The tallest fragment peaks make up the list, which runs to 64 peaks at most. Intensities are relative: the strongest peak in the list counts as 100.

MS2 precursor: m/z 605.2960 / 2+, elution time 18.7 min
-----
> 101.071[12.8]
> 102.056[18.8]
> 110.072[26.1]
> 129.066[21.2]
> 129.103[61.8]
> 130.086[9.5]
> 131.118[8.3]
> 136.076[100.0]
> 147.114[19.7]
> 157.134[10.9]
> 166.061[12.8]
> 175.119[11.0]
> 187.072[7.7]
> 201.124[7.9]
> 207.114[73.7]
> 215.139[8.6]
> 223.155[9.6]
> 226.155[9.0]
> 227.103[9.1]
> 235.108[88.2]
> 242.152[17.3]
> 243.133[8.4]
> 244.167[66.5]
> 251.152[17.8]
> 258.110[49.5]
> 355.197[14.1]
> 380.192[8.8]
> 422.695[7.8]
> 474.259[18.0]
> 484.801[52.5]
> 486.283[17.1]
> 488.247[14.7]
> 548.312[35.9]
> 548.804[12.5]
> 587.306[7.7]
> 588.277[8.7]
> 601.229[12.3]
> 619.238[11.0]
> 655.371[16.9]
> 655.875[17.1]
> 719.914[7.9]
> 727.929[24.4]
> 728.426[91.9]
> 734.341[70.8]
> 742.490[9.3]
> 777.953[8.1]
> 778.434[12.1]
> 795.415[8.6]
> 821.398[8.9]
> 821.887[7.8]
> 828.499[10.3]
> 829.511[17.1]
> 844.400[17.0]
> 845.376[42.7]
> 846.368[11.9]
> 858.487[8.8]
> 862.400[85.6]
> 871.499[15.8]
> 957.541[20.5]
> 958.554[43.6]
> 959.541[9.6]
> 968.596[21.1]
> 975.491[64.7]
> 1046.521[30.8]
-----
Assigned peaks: 147.114 [y1+], 244.167 [y2+], 474.259 [y4+], 734.341 [y6+], 862.400 [y7+], 975.491 [y8+], 488.247 [y8++], 1046.521 [y9+], 235.108 [b2+], 129.103 [y1-H2O+], 130.086 [y1-NH3+], 226.155 [y2-H2O+], 355.197 [y3-H2O+], 844.400 [y7-H2O+], 845.376 [y7-NH3+], 422.695 [y7-H2O++], 207.114 [a2+], 227.103 [internal EP], 242.152 [internal IQ], 258.110 [internal QE], 101.071 [Imm-Q], 102.056 [Imm-E], 136.076 [Imm-Y]
Leading candidate: YAIQEMTEPK [high, 99%]
Calculated mass: 1208.5747 Da
Error: +2.2 ppm
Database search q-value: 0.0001
Species: Acididesulfobacillus acetoxydans
Observed mass: 1208.577 Da

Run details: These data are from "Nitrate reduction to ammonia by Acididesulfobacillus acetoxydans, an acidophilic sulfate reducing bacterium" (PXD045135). Taxon: Acididesulfobacillus acetoxydans. Sample conditions: strain: DSM 29876; material: cells; medium: anoxic basal medium with glycerol and yeast extract; time: mid-exponential phase; treatment: sulfate as electron acceptor (20 mM sulfate). Enzyme used for proteolysis: trypsin. Spectra were acquired by HCD fragmentation; the instrument was Orbitrap Exploris 480.